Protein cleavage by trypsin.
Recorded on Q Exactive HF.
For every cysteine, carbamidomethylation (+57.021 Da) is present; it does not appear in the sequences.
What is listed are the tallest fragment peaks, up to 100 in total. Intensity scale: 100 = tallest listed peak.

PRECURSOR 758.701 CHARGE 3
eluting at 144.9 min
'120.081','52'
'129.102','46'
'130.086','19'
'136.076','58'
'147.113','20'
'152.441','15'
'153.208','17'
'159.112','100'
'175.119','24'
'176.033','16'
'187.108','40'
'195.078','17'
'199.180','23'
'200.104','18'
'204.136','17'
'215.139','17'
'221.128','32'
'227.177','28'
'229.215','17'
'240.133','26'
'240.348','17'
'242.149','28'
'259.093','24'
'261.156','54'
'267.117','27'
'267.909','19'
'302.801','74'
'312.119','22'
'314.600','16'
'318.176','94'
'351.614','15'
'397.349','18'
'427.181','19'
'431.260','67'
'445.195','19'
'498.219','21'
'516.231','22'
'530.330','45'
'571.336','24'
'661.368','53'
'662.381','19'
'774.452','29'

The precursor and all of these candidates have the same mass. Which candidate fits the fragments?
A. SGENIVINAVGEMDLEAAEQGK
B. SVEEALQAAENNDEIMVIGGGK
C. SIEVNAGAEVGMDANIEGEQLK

B, namely SVEEALQAAENNDEIMVIGGGK.

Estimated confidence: near certain
Peak annotations: 159.112 -> a2 | 318.176 -> y4 | 431.260 -> y5 | 261.156 -> y3 | 661.368 -> y7 | 129.102 -> y1-18 | 530.330 -> y6 | 187.108 -> b2 | 774.452 -> y8 | 242.149 -> int LQ | 259.093 -> int EE | 516.231 -> b5 | 498.219 -> b5-18 | 147.113 -> y1 | 130.086 -> y1-17 | 445.195 -> b4 | 427.181 -> b4-18 | 200.104 -> int QA | 204.136 -> y2